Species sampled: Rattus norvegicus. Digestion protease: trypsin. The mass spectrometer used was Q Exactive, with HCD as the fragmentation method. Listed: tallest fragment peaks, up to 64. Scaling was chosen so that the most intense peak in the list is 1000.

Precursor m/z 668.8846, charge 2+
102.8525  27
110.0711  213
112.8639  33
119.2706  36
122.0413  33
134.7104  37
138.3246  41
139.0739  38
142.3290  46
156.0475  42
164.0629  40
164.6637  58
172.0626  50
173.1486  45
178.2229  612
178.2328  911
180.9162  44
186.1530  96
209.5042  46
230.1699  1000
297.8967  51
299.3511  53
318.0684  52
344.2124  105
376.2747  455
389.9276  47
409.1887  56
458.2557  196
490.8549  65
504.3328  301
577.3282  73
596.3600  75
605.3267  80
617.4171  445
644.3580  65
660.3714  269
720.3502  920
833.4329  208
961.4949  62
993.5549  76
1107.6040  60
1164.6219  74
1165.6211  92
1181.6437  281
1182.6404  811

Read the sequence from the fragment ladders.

The uncharged mass of the precursor at m/z 668.8846 (2+) is 1335.755 Da.

y series, reading in from the C-terminus, initial value water plus a proton (19.018):
y1 376.2747: +357.2569 = K(+229.16)
y2 504.3328: +128.0581 = Q
y3 617.4171: +113.0843 = L/I
y 993.5549: +376.1378 = unidentified residues
Delta (MH+ - last y): 343.21 = N with the terminal +229.16

From a start of one proton (1.007), the b ions read from the N-terminal end:
b1 344.2124: +343.2051 = N with the terminal +229.16
b2 458.2557: +114.0433 = N
b3 605.3267: +147.0710 = F
b4 720.3502: +115.0235 = D
b5 833.4329: +113.0827 = L/I
b6 961.4949: +128.0620 = Q
Last b ion to whole peptide (MH+, less water): 357.26 = K(+229.16)

Peptide match [TMT6plex]-NNFDIQK[TMT6plex]; calc. mass 1335.755 Da. The steps do not tell L from I, so the letters chosen there are not shown by the ladders.

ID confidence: 99%
Fragment ions: tag ion (230.1699), b1 (344.2124), y1 (376.2747), b2 (458.2557), y2 (504.3328), a3 (577.3282), b3 (605.3267), y3 (617.4171), p-NH3++ (660.3714), b4 (720.3502), b5 (833.4329), b6 (961.4949), y6 (993.5549)